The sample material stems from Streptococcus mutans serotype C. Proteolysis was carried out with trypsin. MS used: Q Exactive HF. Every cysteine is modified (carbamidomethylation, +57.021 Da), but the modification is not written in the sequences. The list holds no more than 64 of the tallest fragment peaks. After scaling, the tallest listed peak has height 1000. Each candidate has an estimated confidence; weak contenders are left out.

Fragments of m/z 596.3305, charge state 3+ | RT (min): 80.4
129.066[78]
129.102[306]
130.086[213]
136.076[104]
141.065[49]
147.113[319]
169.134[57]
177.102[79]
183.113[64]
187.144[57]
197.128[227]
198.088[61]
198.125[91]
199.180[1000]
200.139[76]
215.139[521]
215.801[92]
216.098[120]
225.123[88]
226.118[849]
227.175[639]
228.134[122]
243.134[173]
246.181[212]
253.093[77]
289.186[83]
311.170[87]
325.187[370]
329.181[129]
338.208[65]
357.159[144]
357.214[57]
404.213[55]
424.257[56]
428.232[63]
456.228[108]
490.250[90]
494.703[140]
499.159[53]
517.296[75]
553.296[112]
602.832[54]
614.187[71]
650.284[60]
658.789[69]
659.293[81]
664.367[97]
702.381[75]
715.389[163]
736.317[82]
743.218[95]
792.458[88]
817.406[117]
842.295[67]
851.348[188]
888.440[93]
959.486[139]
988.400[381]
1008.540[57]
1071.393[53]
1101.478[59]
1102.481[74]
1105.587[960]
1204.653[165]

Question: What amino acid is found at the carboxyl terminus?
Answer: Residue: lysine (K).

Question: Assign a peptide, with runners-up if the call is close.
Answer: LLMPQVPTDKFIDAAK
Chance of being right: 0.99

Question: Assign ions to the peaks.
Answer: 147.113 y1 | 289.186 y3 | 404.213 y4 | 517.296 y5 | 664.367 y6 | 792.458 y7 | 1008.540 y9 | 1105.587 y10 | 553.296 y10^2+ | 1204.653 y11 | 602.832 y11^2+ | 715.389 y13^2+ | 227.175 b2 | 129.102 y1-18 | 130.086 y1-17 | 200.139 y2-18 | 199.180 a2 | 325.187 internal PQV | 357.159 internal MPQ | 456.228 internal MPQV | 702.381 internal PTDKFI
Probable co-eluting peptide: ELLLNTIHDMDDEVK (3+, m/z 595.63): 243.134 b2 | 246.181 y2 | 490.250 y4 | 736.317 y6 | 851.348 y7 | 988.400 y8 | 1101.478 y9